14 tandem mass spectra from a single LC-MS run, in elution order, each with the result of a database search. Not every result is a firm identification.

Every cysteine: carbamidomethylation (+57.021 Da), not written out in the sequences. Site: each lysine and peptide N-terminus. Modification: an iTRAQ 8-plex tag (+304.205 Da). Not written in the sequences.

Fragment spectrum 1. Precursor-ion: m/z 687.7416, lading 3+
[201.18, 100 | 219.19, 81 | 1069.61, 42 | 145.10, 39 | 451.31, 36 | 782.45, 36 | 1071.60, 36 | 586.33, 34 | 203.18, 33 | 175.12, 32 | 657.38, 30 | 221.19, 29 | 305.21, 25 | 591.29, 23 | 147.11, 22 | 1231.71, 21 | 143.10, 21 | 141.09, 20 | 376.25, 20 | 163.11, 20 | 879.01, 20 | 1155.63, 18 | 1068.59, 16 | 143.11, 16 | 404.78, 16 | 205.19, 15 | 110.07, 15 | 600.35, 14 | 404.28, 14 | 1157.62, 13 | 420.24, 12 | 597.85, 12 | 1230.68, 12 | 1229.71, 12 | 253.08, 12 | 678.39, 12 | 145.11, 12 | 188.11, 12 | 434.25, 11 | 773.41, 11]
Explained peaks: 376.25 -> b1, 404.78 -> b2^2+, 451.31 -> y1
Rank 1: AKPEFTAAADK (confidence 90%)

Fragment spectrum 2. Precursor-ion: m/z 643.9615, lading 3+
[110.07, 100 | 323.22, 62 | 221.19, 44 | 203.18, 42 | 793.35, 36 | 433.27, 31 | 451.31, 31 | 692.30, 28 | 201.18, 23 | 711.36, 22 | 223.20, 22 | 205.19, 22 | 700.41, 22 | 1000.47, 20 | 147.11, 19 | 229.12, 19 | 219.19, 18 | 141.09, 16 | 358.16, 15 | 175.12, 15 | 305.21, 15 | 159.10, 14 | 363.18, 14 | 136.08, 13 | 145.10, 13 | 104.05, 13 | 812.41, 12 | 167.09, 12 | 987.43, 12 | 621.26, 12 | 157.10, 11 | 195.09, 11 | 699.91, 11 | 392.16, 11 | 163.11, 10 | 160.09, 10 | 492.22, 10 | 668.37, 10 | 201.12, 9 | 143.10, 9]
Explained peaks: 104.05 -> imm. M, 110.07 -> imm. H, 136.08 -> imm. Y, 167.09 -> internal GH-CO, 175.12 -> y1, 195.09 -> internal GH, 363.18 -> y3, 433.27 -> b1, 492.22 -> y4, 621.26 -> y5, 692.30 -> y6, 711.36 -> b3, 793.35 -> y7, 812.41 -> b4, 987.43 -> y9, 1000.47 -> b6
Rank 1: QYDTMGHTAEEMGR (confidence 99%)

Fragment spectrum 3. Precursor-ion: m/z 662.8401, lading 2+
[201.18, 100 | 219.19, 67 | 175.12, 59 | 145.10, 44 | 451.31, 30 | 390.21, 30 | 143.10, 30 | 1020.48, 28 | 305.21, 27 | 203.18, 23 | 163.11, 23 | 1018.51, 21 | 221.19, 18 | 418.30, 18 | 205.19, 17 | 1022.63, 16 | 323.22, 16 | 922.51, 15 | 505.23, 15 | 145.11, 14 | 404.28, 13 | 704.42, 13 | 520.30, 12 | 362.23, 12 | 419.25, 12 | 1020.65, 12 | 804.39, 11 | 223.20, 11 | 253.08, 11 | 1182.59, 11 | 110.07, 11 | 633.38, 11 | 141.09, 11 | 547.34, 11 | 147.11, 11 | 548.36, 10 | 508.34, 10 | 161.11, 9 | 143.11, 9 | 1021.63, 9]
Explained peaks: 175.12 -> y1, 804.39 -> y7, 1018.51 -> b7-NH3
Rank 1: SEGLMNVDR (confidence 70%) / IEVCESQR (confidence 5%) / anything else (confidence 25%)

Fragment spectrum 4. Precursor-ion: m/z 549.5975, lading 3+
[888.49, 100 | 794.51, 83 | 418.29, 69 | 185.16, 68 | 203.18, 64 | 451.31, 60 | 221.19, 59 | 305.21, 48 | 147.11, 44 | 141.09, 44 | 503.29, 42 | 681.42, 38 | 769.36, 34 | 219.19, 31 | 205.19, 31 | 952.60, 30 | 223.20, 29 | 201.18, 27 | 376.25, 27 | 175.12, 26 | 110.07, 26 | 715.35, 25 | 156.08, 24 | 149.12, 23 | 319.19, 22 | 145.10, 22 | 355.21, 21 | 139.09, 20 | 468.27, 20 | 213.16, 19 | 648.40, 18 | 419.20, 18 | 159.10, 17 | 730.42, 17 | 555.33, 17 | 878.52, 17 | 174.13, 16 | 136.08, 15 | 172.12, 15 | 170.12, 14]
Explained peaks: 136.08 -> imm. Y, 175.12 -> y1, 355.21 -> y3-CH4SO, 419.20 -> y3, 468.27 -> b1, 555.33 -> y5-CH4SO, 715.35 -> y6-CH4SO, 769.36 -> b4
Rank 1: YEDGVCSLPM[Oxidation]R (confidence 90%)

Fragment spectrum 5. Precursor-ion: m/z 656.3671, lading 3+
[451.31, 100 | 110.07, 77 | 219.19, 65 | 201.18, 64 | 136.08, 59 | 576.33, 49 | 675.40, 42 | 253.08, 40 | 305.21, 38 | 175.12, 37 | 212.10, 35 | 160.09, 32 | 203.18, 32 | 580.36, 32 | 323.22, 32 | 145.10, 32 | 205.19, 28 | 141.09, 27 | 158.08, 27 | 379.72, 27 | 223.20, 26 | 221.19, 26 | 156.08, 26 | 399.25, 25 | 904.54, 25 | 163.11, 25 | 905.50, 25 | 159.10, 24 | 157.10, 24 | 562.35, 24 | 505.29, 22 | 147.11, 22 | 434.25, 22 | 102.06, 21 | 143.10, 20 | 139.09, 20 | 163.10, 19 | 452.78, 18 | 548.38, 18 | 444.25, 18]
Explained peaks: 102.06 -> imm. E, 434.25 -> b1, 451.31 -> y1, 452.78 -> y5^2+, 505.29 -> b2, 562.35 -> y2-H2O, 576.33 -> b3, 580.36 -> y2, 675.40 -> b4, 904.54 -> y5, 905.50 -> b6
Rank 1: EAAVTEASPNLEK (confidence 99%)

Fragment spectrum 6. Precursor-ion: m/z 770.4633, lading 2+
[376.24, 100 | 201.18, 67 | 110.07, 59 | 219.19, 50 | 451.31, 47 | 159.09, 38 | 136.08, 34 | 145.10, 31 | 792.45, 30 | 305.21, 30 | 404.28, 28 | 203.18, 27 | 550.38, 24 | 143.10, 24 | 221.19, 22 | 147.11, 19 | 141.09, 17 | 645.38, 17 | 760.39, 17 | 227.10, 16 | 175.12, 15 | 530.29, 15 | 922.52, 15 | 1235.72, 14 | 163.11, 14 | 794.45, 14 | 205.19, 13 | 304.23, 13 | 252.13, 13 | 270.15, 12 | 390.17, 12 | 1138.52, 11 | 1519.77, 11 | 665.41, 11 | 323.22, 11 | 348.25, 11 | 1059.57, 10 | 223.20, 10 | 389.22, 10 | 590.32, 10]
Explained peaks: 159.09 -> imm. W, 348.25 -> a1, 376.24 -> b1, 451.31 -> y1
Rank 1: AWERLEK (confidence 60%) / anything else (confidence 40%)

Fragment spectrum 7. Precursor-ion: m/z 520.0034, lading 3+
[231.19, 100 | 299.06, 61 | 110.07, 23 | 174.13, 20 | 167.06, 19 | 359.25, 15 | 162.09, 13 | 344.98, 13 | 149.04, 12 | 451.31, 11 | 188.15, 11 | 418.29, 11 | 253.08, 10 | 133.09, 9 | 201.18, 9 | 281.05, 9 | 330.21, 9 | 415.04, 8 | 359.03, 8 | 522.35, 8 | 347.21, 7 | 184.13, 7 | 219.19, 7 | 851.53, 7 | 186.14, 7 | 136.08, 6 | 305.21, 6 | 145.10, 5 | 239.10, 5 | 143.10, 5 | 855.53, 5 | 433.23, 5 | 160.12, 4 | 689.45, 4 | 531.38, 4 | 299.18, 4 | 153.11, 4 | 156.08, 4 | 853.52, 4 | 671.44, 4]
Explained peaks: 110.07 -> imm. H, 330.21 -> y3^2+, 418.29 -> b1, 451.31 -> y1, 522.35 -> y2, 531.38 -> b2, 671.44 -> b4-H2O, 689.45 -> b4
Rank 1: LLASPLHAK (confidence 99%)

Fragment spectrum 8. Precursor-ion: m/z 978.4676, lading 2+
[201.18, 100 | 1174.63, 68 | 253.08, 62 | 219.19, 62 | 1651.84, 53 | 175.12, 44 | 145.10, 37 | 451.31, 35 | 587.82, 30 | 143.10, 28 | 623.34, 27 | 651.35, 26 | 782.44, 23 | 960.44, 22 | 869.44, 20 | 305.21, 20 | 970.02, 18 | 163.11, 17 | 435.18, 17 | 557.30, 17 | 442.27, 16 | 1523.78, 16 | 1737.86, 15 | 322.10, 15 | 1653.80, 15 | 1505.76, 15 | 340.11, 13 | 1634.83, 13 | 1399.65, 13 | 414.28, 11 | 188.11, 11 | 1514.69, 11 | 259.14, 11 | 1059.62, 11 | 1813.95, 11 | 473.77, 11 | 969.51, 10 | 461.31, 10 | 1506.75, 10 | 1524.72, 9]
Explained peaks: 175.12 -> y1, 414.28 -> a1, 442.27 -> b1, 557.30 -> b2, 651.35 -> y5, 1399.65 -> y12, 1514.69 -> y13
Rank 1: HDFNATAEDELSFR (confidence 90%)

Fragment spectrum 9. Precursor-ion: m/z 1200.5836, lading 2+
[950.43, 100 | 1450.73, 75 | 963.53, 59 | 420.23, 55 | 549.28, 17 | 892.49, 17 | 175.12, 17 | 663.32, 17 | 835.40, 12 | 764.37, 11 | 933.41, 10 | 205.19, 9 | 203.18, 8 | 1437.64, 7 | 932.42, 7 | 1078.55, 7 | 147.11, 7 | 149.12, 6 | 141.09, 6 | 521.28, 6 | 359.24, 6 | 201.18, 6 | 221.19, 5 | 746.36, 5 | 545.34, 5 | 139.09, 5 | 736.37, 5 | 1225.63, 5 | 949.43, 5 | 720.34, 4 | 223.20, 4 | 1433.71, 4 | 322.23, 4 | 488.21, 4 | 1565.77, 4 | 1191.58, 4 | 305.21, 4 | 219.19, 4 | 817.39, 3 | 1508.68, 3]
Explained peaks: 175.12 -> y1, 359.24 -> y3, 420.23 -> b1, 488.21 -> internal DPQF, 521.28 -> a2, 545.34 -> y5, 549.28 -> b2, 663.32 -> b3, 736.37 -> a4, 746.36 -> b4-H2O, 764.37 -> b4, 817.39 -> b5-H2O, 835.40 -> b5, 892.49 -> y8, 932.42 -> b6-H2O, 933.41 -> b6-NH3, 950.43 -> b6, 963.53 -> y9, 1078.55 -> y10, 1191.58 -> p-H2O^2+, 1225.63 -> y11, 1433.71 -> y13-NH3, 1437.64 -> b10, 1450.73 -> y13, 1508.68 -> b11, 1565.77 -> y14
Rank 1: DENTADPQFDAPSYSVAIR (confidence 99%)

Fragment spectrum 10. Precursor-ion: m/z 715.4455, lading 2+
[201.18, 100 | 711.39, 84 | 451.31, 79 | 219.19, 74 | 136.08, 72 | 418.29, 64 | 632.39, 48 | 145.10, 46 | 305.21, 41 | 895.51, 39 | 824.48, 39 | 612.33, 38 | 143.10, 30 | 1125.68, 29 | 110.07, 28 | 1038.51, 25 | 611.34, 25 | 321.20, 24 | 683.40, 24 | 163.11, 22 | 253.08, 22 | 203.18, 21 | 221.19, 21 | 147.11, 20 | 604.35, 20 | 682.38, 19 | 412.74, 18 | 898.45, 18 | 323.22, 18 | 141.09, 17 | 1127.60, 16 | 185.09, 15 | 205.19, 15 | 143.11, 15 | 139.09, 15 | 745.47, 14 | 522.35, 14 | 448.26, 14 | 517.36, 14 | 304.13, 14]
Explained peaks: 136.08 -> imm. Y, 418.29 -> b1, 448.26 -> y5-H2O^2+, 451.31 -> y1, 517.36 -> b2, 522.35 -> y2, 632.39 -> b3, 745.47 -> b4, 895.51 -> y5-H2O
Rank 1: LVDIYAK (confidence 99%)

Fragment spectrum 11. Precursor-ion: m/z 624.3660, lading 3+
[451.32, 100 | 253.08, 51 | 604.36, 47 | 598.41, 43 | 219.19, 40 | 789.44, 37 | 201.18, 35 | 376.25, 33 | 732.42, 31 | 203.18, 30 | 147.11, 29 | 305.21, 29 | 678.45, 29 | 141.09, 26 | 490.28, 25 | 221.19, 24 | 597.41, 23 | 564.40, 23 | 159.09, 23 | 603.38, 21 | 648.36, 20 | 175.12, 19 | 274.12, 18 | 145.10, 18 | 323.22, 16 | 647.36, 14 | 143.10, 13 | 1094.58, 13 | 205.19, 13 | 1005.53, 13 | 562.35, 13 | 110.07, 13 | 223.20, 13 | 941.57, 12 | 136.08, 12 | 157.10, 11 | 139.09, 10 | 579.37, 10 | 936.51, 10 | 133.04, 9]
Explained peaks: 451.32 -> y1, 564.40 -> y2, 603.38 -> b3, 678.45 -> y3, 732.42 -> b4, 789.44 -> b5, 936.51 -> b6, 1005.53 -> b7-H2O, 1094.58 -> b8
Rank 1: GQLEGFSAVNLK (confidence 99%)

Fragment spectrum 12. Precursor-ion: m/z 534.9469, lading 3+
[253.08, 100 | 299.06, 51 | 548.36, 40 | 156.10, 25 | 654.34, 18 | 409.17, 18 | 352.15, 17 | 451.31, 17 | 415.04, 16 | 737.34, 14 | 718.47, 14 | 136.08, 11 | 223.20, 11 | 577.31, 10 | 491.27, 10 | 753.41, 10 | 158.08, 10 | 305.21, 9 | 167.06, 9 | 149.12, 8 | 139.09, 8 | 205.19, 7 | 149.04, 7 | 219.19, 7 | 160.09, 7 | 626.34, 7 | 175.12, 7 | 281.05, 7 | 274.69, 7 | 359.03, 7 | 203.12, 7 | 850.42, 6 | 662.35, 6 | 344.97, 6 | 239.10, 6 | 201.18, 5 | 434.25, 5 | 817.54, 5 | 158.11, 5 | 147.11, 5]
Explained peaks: 136.08 -> imm. Y, 175.12 -> y1, 434.25 -> b1, 491.27 -> b2, 577.31 -> y5, 626.34 -> a3, 654.34 -> b3, 737.34 -> y6, 753.41 -> b4, 850.42 -> y7
Rank 1: EGYVICGIMTR (confidence 99%)

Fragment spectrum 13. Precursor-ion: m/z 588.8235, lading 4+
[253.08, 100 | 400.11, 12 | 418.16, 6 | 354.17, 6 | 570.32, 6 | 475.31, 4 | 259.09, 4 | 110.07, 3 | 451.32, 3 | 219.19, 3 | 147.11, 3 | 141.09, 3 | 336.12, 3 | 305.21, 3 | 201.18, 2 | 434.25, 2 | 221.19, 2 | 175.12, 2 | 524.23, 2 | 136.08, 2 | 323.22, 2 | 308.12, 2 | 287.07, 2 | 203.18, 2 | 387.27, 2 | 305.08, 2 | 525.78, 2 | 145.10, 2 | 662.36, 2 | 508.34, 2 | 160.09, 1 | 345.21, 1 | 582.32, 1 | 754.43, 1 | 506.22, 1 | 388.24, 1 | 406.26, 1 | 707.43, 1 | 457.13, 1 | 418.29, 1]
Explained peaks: 110.07 -> imm. H, 406.26 -> a1, 434.25 -> b1, 451.32 -> y1, 508.34 -> y2, 662.36 -> b3, 707.43 -> y4
Rank 1: EIDTATQALNHFAQGK (confidence 90%)

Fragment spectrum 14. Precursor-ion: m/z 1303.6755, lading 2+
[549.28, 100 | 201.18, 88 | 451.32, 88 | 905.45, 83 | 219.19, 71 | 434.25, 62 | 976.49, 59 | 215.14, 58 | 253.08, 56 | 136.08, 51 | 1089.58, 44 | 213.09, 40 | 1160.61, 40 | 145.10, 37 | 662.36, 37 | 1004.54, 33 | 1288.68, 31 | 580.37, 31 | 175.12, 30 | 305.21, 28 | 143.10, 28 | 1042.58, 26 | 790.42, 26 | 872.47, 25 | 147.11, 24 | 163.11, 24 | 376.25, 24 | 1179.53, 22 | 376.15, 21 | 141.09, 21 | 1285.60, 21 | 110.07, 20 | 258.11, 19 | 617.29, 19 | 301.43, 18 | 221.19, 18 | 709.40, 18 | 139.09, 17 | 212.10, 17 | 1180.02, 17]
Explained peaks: 136.08 -> imm. Y, 434.25 -> b1, 451.32 -> y1, 549.28 -> b2, 580.37 -> y2, 662.36 -> b3, 709.40 -> y3, 790.42 -> b4, 872.47 -> y4, 905.45 -> b5, 976.49 -> b6, 1042.58 -> y6, 1089.58 -> b7, 1160.61 -> b8, 1288.68 -> b9
Rank 1: EDLQDALAQFEGLYEEK (confidence 99%)

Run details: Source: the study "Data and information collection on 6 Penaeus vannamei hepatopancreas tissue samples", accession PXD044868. Organism: Penaeus vannamei. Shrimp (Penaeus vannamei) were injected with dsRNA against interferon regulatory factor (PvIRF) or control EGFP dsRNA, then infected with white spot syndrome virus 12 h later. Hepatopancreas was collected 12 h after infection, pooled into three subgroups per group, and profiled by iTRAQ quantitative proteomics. Experimental condition: material: hepatopancreas; treatment: white spot syndrome virus infection; time: 12 h post infection. Proteins were proteolysed with trypsin. Data acquired on Q Exactive HF.